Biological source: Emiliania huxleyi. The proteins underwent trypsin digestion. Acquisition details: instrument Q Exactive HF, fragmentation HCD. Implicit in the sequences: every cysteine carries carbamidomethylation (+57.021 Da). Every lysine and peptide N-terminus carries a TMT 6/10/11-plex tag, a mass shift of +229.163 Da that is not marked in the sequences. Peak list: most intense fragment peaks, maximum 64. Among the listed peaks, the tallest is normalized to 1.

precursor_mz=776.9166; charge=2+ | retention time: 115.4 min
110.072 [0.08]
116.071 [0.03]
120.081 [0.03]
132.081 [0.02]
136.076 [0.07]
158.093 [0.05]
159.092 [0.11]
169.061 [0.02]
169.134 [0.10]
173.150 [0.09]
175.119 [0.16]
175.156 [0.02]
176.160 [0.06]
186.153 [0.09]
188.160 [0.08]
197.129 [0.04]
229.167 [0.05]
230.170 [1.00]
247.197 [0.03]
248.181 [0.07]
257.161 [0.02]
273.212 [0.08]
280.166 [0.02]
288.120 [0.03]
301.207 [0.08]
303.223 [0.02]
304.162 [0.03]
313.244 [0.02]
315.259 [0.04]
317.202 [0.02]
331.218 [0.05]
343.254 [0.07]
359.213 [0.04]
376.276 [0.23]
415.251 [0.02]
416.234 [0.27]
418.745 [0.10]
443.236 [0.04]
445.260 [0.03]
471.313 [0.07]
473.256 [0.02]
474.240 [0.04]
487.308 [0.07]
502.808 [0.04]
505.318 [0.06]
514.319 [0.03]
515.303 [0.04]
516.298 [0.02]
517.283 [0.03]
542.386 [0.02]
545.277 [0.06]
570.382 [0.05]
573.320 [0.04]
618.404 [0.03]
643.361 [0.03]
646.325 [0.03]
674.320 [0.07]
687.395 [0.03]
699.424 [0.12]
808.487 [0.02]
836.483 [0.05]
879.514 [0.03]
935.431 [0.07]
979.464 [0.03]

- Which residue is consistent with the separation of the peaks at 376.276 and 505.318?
  Difference 129.042, in line with glutamate (E) (residue mass 129.043).

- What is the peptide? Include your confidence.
    ADEEFNIEK	almost certain

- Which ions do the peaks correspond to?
  230.170 intact tag, 416.234 b2, 376.276 y1, 273.212 a1, 301.207 b1, 487.308 y2-H2O, 935.431 b6, 674.320 b4, 505.318 y2, 545.277 b3, 646.325 a4, 618.404 y3, 517.283 a3, 879.514 y5, 120.081 immonium F

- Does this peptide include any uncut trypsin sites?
  None.

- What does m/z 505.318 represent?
  The peak at m/z 505.318 comes from y2, that is, the last 2 residues (EK), charge 1+.